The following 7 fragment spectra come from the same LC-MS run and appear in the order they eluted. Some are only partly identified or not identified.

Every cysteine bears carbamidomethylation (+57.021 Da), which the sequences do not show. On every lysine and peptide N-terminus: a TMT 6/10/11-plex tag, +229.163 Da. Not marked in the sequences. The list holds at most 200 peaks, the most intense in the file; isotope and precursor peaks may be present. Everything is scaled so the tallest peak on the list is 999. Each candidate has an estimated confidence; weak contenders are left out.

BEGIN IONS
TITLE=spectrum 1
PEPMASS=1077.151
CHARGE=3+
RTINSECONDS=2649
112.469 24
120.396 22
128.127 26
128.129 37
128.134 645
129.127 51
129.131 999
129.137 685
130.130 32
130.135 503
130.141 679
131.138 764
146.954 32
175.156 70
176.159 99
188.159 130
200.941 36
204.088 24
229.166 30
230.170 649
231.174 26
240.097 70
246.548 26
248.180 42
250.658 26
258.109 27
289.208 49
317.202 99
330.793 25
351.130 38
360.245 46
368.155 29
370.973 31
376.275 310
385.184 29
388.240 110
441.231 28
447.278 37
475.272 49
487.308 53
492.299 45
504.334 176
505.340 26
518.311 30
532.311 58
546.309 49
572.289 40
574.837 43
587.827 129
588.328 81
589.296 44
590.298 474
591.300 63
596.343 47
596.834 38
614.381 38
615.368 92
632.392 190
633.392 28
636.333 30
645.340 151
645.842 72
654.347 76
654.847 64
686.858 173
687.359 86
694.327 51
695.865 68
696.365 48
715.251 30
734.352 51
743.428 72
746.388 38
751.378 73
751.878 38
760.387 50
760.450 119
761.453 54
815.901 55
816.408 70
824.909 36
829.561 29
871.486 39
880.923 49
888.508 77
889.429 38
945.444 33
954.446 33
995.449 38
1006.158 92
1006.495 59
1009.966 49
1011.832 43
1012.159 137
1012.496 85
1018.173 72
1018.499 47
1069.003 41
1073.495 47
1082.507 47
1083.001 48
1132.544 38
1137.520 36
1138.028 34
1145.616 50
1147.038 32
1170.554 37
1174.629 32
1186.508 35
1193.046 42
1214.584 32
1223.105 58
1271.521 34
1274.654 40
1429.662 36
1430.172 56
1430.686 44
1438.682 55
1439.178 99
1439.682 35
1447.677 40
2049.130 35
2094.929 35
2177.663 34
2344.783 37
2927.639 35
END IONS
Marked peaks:
128.127,reporter
128.129,reporter
128.134,reporter
129.127,reporter
129.131,reporter
129.137,reporter
130.130,reporter
130.135,reporter
130.141,reporter
131.138,reporter
230.170,tag ion
231.174,tag ion M+1
289.208,a1
317.202,b1
360.245,a2
376.275,y1
385.184,QQQ internal
388.240,b2
447.278,a3
475.272,b3
487.308,y2-NH3
504.334,y2
505.340,y2 M+1
572.289,b4-H2O
587.827,b8-H3PO4++
588.328,b8-H3PO4++ M+1
590.298,b4
591.300,b4 M+1
614.381,y3-H2O
615.368,y3-NH3
632.392,y3
633.392,y3 M+1
645.340,b9-H3PO4++
645.842,b9-H3PO4++ M+1
694.327,b9++
743.428,y4-NH3
760.450,y4
761.453,y4 M+1
871.486,y5-NH3
888.508,y5
1145.616,y7
1186.508,b17-H3PO4++
1274.654,y8
Hits:
1) SASN(+0.98)GS(+79.97)KTDT(+79.97)EEEEEQQQQQK | 90%
Elemental formula: C116[13C]12H210N31[15N]3O58P2 | Protein match: Transcription factor 20 (TCF20, Q9UGU0)

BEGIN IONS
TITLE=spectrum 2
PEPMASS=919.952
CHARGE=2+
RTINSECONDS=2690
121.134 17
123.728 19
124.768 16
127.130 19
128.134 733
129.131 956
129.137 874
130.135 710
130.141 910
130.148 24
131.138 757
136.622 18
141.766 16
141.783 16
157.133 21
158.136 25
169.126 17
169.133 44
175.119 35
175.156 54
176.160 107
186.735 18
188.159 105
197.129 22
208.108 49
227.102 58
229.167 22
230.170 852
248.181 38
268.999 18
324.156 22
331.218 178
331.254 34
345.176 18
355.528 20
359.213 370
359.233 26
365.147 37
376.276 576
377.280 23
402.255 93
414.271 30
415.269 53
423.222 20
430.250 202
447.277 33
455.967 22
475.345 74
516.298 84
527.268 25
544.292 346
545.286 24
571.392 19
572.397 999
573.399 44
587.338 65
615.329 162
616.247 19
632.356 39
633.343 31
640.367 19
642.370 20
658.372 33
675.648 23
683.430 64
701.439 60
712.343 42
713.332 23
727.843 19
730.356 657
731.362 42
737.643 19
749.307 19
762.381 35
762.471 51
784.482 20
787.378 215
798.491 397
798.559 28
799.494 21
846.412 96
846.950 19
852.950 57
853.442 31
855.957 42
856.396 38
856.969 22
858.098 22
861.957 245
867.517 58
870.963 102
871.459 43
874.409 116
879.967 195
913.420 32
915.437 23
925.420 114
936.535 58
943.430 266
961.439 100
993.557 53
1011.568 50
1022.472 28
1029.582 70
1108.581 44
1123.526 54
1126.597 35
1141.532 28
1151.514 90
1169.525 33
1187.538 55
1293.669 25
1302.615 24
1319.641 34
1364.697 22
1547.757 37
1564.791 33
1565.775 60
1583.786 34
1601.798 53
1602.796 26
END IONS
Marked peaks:
127.130,reporter
128.134,reporter
129.131,reporter
129.137,reporter
130.135,reporter
130.141,reporter
130.148,reporter
131.138,reporter
169.133,PV-CO internal
197.129,PV internal
227.102,PE internal
230.170,tag ion
324.156,PEP internal
331.218,a1
359.213,b1
376.276,y1
377.280,y1 M+1
402.255,a2
423.222,PEPV internal
430.250,b2
475.345,y2
516.298,a3
527.268,b3-NH3
544.292,b3
572.397,y3
573.399,y3 M+1
587.338,a4
615.329,b4
683.430,y4-H2O
701.439,y4
712.343,b5-H2O
713.332,b5-NH3
730.356,b5
731.362,b5 M+1
787.378,b6
798.491,y5
799.494,y5 M+1
856.396,b7-H3PO4
867.517,y6-H2O
870.963,precursor-H3PO4++
871.459,precursor-H3PO4++ M+1
943.430,b8-H3PO4
1011.568,y8-H3PO4
1126.597,y9-H3PO4
1169.525,b10-H3PO4
Hits:
1) EANAN(+0.98)GS(+79.97)SPEPVK | 90%
Elemental formula: C69[13C]8H126N17[15N]2O30P | Protein match: MAP7 domain-containing protein 1 (MAP7D1, Q3KQU3)

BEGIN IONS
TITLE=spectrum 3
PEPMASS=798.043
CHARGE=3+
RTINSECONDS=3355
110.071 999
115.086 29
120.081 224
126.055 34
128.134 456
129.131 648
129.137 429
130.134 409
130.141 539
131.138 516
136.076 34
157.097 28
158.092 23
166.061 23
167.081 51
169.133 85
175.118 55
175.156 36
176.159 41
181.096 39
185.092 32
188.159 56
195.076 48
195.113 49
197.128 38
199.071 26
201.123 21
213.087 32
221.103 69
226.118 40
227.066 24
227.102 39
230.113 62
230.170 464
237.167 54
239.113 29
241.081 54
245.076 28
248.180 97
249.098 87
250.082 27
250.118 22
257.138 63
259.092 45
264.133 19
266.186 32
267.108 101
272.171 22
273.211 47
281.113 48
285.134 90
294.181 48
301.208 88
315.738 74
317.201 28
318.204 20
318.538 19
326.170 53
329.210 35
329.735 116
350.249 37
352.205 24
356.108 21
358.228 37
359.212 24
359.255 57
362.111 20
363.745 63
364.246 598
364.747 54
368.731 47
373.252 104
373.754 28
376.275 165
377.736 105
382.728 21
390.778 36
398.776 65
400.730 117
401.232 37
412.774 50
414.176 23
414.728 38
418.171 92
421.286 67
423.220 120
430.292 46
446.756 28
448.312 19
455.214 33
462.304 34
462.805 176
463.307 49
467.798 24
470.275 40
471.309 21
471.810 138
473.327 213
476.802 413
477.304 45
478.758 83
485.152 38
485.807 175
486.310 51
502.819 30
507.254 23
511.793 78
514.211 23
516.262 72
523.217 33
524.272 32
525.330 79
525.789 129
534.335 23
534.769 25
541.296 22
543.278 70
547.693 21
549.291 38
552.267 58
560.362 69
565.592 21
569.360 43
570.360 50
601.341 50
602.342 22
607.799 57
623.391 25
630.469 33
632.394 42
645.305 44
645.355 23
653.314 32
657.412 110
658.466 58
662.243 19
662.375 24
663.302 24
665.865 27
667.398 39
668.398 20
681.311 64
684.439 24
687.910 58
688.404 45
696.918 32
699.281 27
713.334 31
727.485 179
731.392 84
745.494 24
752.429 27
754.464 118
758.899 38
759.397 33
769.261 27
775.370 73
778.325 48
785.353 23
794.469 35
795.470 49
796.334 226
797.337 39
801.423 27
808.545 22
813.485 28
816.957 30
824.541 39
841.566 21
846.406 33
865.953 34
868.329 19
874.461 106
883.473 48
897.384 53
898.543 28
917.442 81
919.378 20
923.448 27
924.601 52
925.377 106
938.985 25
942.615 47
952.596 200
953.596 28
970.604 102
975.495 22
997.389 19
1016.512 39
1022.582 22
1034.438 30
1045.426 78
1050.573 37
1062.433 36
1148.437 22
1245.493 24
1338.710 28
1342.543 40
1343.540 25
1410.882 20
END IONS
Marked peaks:
110.071,immonium H
120.081,immonium F
128.134,reporter
129.131,reporter
129.137,reporter
130.134,reporter
130.141,reporter
131.138,reporter
230.170,tag ion
273.211,a1
281.113,y2
294.181,PPV internal
301.208,b1
326.170,PVE internal
329.735,b2++
364.246,b3-H3PO4++
364.747,b3-H3PO4++ M+1
412.774,b4-H3PO4++
414.176,EHF internal
418.171,y3
423.220,PPVE internal
455.214,PVEE internal
476.802,b5-H3PO4++
477.304,b5-H3PO4++ M+1
525.330,b6-H3PO4++
525.789,b5++
552.267,PPVEE internal
623.391,b8-H3PO4++
630.469,a2
658.466,b2
662.243,y5
681.311,PPVEEE internal
687.910,b9-H3PO4++
699.281,PVEEED internal
727.485,b3-H3PO4
752.429,b10-H3PO4++
801.423,b10++
816.957,b11-H3PO4++
824.541,b4-H3PO4
874.461,b12-H3PO4++
923.448,b12++
938.985,b13-H3PO4++
952.596,b5-H3PO4
953.596,b5-H3PO4 M+1
1022.582,a5
1050.573,b5
1148.437,y9
1245.493,y10
1342.543,y11
1343.540,y11 M+1
Hits:
1) AKS(+79.97)PQPPVEEEDEHFD | 99%
Elemental formula: C96[13C]8H157N22[15N]2O38P | Protein match: Heterogeneous nuclear ribonucleoprotein U (HNRNPU, Q00839) | Termini: one end was not made by the enzyme

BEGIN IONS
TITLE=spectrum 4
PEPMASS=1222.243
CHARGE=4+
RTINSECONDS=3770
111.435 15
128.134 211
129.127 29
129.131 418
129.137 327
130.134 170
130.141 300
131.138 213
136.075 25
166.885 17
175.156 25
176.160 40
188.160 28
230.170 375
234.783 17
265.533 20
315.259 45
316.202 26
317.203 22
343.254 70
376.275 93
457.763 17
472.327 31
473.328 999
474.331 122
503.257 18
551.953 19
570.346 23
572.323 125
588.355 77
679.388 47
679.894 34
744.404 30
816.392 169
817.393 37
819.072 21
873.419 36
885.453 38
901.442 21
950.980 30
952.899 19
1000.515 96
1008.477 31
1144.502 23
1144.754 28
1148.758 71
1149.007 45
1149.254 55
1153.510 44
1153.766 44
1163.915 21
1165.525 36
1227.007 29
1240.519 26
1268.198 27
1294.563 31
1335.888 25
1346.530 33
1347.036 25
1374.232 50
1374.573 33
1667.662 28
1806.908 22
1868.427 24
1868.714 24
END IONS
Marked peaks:
128.134,reporter
129.127,reporter
129.131,reporter
129.137,reporter
130.134,reporter
130.141,reporter
131.138,reporter
136.075,immonium Y
230.170,tag ion
315.259,a1
343.254,b1
376.275,y1
473.328,y2
474.331,y2 M+1
570.346,y3-H2O
572.323,b4
588.355,y3
679.388,y8++
679.894,y8++ M+1
816.392,b6
817.393,b6 M+1
873.419,b7
885.453,y6-H2O
950.980,y13-H3PO4++
1000.515,y7
1165.525,b9
1294.563,b10
1667.662,b13
Hits:
1) LGGDEDGYEEEEDENS(+79.97)RQS(+79.97)EDDDS(+79.97)ETEKPEADDPK | 50%
2) LGGDEDGYEEEEDENS(+79.97)RQS(+79.97)EDDDSET(+79.97)EKPEADDPK | 20%
3) something else | 30%
These differ only in where the modification sits.

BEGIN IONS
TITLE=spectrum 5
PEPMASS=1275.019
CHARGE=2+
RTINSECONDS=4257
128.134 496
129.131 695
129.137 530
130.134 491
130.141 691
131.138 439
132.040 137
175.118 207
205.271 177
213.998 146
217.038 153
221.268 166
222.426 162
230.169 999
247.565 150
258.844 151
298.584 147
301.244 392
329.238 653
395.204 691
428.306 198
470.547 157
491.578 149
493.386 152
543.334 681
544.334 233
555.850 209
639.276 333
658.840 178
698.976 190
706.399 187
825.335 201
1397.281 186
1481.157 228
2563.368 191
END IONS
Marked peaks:
128.134,reporter
129.131,reporter
129.137,reporter
130.134,reporter
130.141,reporter
131.138,reporter
175.118,y1
230.169,tag ion
301.244,a1
329.238,b1
395.204,y3
428.306,b2
543.334,b3
544.334,b3 M+1
639.276,y5
706.399,b4
825.335,y7
Hits:
1) VVDYS(+79.97)QFQESDDADEDYGR as its M+2 isotope | 40%
2) VVDYSQFQES(+79.97)DDADEDYGR as its M+2 isotope | 30%
3) VVDYS(+79.97)QFQ(+0.98)ESDDADEDYGR as its M+1 isotope | 10%
4) VVDYS(+79.97)Q(+0.98)FQESDDADEDYGR as its M+1 isotope | 10%
Protein match: Nuclear ubiquitous casein and cyclin-dependent kinase substrate 1 (NUCKS1, Q9H1E3)

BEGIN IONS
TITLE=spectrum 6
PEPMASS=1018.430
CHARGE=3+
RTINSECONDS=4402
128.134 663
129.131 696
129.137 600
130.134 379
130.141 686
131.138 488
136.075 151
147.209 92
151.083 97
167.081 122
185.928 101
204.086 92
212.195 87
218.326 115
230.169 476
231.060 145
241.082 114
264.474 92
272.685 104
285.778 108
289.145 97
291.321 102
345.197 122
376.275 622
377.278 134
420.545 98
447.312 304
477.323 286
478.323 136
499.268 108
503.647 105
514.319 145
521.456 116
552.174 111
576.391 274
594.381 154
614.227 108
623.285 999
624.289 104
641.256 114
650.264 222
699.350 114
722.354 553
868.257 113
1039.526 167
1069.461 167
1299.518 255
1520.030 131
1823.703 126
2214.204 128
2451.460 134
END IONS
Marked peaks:
128.134,reporter
129.131,reporter
129.137,reporter
130.134,reporter
130.141,reporter
131.138,reporter
136.075,immonium Y
230.169,tag ion
345.197,b1
376.275,y1
377.278,y1 M+1
447.312,y2
594.381,y3
623.285,b3
624.289,b3 M+1
722.354,b4
1039.526,y7
1069.461,b7-H3PO4
Hits:
1) DYDVYS(+79.97)DNDICSQESEDNFAK as its M+1 isotope | 75%
2) DYDVYSDNDICS(+79.97)QESEDNFAK as its M+1 isotope | 10%
3) something else | 15%
These differ only in where the modification sits.
Protein match: Zinc finger CCCH domain-containing protein 8 (ZC3H8, Q8N5P1)

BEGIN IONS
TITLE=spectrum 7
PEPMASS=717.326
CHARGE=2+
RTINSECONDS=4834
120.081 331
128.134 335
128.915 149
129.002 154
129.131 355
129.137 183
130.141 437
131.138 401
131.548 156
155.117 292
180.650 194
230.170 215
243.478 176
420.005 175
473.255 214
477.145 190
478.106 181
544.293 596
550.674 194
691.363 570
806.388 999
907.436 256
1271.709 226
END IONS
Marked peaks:
120.081,immonium F
128.134,reporter
129.131,reporter
129.137,reporter
130.141,reporter
131.138,reporter
230.170,tag ion
473.255,b2
544.293,b3
691.363,b4
806.388,b5
907.436,b6
Hits:
1) DQAFDTLS(+79.97)LD | 99%
Elemental formula: C56[13C]4H94N12[15N]O25P | Protein match: Pleckstrin homology-like domain family B member 2 (PHLDB2, Q86SQ0) | Termini: one end was not made by the enzyme

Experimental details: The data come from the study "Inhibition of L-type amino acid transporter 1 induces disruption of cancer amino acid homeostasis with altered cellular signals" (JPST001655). This sample is of Homo sapiens origin. Tryptic phosphopeptides enriched by Fe(III)-IMAC, TMT 10-plex labeled, mixed, high pH C18 fractionated; nano LC-MS/MS on Q Exactive, MS2-based TMT quantitation. Sample conditions: material: biliary tract cancer cells; strain: KKU-100; time: 30 min; extract: Fe(III)-IMAC phosphopeptide enrichment. enzyme=trypsin. Measured on Q Exactive.